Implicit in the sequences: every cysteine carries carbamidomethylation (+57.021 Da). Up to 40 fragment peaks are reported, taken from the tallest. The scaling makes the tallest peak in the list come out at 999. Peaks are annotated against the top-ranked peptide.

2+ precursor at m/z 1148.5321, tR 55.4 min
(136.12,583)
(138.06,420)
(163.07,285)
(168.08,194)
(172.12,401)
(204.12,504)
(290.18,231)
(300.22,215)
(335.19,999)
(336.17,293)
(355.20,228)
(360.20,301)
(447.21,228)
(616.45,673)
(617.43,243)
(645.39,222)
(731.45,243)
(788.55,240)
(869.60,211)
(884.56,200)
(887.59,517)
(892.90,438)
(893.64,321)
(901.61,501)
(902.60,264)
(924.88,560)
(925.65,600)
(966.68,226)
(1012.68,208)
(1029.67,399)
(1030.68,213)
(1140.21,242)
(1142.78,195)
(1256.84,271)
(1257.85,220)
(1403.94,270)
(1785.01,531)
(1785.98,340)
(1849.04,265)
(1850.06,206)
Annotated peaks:
ion	m/z
y5	616.45
y16²⁺	925.65
y8	901.61
y9	1029.67
b8	893.64
y11	1256.84
y12	1403.94
y8+i	902.60
y6	731.45
y5+i	617.43
a3	290.18
y3-H2O	355.20
b4	447.21
y11+i	1257.85
b3-H2O	300.22
y9+i	1030.68
y9-NH3 or a9	1012.68
y8-NH3	884.56
y10	1142.78
Peptide matches:
* STEETTDEFNIQGLDSRPEK (confidence 90%)
Modified residues: none
Molecular formula: C95H150N26O40
Bond coverage: 8 of 19
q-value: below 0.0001
Observed mass: 2295.050 Da
Order taken from the database: S1-E4, T5-E8, G13-L14, S16-K20

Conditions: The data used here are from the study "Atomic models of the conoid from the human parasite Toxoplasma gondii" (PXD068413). Organism of origin: Toxoplasma gondii. The digesting enzyme was trypsin. The mass spectrometer used for acquisition was Orbitrap Eclipse. Fragment m/z values are accurate only to about 0.5.